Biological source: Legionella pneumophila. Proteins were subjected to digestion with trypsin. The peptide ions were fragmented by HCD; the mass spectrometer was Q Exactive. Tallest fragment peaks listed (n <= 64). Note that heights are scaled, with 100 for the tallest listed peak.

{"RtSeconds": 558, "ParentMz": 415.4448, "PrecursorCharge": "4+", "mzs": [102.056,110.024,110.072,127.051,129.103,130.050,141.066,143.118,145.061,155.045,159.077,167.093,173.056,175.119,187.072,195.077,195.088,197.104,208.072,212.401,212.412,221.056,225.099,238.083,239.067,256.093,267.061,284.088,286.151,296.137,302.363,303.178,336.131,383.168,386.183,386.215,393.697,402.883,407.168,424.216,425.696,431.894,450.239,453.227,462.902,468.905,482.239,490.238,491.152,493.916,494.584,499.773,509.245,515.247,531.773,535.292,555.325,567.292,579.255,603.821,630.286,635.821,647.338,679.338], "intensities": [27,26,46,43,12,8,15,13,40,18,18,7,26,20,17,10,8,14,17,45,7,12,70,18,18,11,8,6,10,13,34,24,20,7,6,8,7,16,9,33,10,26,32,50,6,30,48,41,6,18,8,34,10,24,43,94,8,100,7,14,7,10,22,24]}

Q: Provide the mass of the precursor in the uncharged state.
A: Neutral mass = 4 × (m/z − 1.00728) = 1657.750 Da.

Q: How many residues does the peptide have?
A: Number of residues: 14.

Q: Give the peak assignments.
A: 175.119: y1, 303.178: y2, 579.255: y4, 425.696: y6 2+, 482.239: y7 2+, 531.773: y8 2+, 567.292: y9 2+, 635.821: y10 2+, 424.216: y10 3+, 679.338: y11 2+, 453.227: y11 3+, 515.247: y13 3+, 173.056: b2, 286.151: y2-NH3, 386.215: y3-CH4SO, 630.286: y5-CH4SO, 393.697: y6-CH4SO 2+, 450.239: y7-CH4SO 2+, 499.773: y8-CH4SO 2+, 535.292: y9-CH4SO 2+, 603.821: y10-CH4SO 2+, 647.338: y11-CH4SO 2+, 155.045: b2-H2O, 284.088: b3-H2O, 145.061: a2, 296.137: internal-SHA, 102.056: E immonium, 110.072: H immonium

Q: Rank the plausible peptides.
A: DGESHAVIRDEM(+15.99)QR (almost certain, 99%)

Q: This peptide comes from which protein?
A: Succinate dehydrogenase flavoprotein subunit (sdhA, A0AAN5KTJ4), residues 453 to 466.

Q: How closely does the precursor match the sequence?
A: Theoretical m/z 415.4442; mass error +1.4 ppm.